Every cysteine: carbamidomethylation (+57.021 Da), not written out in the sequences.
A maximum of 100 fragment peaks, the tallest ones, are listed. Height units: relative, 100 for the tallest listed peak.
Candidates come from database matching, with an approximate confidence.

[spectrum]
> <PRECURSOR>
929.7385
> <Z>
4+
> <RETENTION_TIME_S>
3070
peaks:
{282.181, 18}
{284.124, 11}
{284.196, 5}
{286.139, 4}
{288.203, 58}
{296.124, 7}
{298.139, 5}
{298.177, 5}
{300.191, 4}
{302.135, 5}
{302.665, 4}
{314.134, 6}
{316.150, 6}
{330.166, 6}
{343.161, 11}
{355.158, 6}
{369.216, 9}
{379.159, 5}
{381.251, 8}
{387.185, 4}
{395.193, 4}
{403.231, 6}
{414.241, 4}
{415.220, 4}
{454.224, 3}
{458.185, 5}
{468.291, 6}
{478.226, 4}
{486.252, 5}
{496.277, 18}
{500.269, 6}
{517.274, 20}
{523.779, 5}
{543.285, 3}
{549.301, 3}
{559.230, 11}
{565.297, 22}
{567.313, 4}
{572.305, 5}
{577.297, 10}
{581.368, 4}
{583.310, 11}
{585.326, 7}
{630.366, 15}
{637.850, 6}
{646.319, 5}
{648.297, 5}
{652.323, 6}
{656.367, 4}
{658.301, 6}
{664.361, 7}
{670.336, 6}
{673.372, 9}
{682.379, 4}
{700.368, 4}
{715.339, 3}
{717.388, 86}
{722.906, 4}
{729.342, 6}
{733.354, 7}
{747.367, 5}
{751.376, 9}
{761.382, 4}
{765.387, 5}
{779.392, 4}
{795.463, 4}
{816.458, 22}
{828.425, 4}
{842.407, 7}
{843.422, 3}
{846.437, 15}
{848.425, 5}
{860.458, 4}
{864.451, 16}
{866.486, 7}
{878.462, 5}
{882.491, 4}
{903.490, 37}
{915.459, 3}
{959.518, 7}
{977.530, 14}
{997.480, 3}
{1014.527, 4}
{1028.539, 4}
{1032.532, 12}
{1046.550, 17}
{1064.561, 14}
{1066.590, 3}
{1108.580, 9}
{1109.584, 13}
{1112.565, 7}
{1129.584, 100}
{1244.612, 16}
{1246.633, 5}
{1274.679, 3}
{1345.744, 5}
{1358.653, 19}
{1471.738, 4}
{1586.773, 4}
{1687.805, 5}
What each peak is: y2 288.203, y3 403.231, y4 517.274, y6 717.388, y7 816.458, y8 903.490, y9 1032.532, y10 1129.584, y10 2+ 565.297, y11 1244.612, y12 1358.653, y13 1471.738, y14 1586.773, y15 1687.805, b5 577.297, b8 864.451, b9 977.530, b10 1064.561, b13 1345.744, y6-NH3 700.368, y9-H2O 1014.527, y10-NH3 1112.565, b6-H2O 646.319, b7-H2O 733.354, b8-H2O 846.437, b9-H2O 959.518, b10-H2O 1046.550, a5 549.301, int. PIA 282.181, int. VDS-H2O 284.124, int. IAV 284.196, int. AVD 286.139, int. PES-H2O 296.124, int. VTD-H2O 298.139, int. LSP 298.177, int. SVL 300.191, int. VDS 302.135, int. PES 314.134, int. VTD 316.150, int. TDL 330.166, int. DLN 343.161, int. SPIA 369.216, int. SQY 379.159, int. PIAV 381.251, int. AVTD 387.185, int. DSVL 415.220, int. DLND 458.185, int. PIAVD 496.277, int. PIAVDS 583.310
Top candidate: VVSQYSSILSPIAVDSVLAVTDLNDPESVSLNDIR (0.99)
Modifications: none
Monoisotopic mass: 3714.9204 Da
Error: +1.2 ppm
Matched intensity: 71%
Backbone bonds with an ion: 18 of 34
Protein match: T-complex protein 1 subunit delta (EmuJ_000909400, A0A068YGI4)
Organism: Echinococcus multilocularis
Neutral mass: 3714.925 Da

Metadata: The sample comes from Echinococcus multilocularis. Sample conditions: material: metacestode vesicle tissue; method: nanoLC C18, Q Exactive, data-dependent label-free. The peptides come from proteins digested with trypsin. Precursors were fragmented using HCD.